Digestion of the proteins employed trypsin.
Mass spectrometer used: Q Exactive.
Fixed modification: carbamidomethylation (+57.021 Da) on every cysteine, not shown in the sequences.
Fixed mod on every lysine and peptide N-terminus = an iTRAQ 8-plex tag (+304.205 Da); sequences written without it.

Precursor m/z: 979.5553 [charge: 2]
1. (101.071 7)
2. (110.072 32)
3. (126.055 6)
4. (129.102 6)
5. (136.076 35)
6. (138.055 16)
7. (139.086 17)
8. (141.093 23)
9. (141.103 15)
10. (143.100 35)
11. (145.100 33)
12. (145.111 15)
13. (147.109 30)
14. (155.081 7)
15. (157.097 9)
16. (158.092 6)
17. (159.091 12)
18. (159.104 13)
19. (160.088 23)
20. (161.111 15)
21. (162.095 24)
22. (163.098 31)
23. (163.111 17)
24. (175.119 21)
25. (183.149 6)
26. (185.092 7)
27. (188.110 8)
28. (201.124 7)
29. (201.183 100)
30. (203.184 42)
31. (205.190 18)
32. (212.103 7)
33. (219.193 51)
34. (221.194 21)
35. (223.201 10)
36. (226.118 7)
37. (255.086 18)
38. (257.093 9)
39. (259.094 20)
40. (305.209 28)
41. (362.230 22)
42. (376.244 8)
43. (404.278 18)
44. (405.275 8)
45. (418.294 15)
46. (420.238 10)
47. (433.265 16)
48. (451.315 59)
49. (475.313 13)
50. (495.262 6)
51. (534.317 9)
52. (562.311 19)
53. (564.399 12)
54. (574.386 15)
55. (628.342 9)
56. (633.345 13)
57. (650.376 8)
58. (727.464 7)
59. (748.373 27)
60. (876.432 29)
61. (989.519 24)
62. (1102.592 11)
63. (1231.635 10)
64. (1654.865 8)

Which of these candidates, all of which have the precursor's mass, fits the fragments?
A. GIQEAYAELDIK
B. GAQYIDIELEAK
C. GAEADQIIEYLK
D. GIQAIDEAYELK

Choice C (GAEADQIIEYLK). b and y ions matched to peaks: 4 for A, 3 for B, 12 for C and 5 for D.

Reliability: 99%
Explained peaks:
Imm-Q 101.07
Imm-Y 136.08
intact tag 305.21
b1 362.23
a2 405.28
b2 433.27
y1 451.32
a3 534.32
b3 562.31
y2 564.40
b4 633.35
y3 727.46
b5 748.37
b6 876.43
b7 989.52
b8 1102.59
b9 1231.64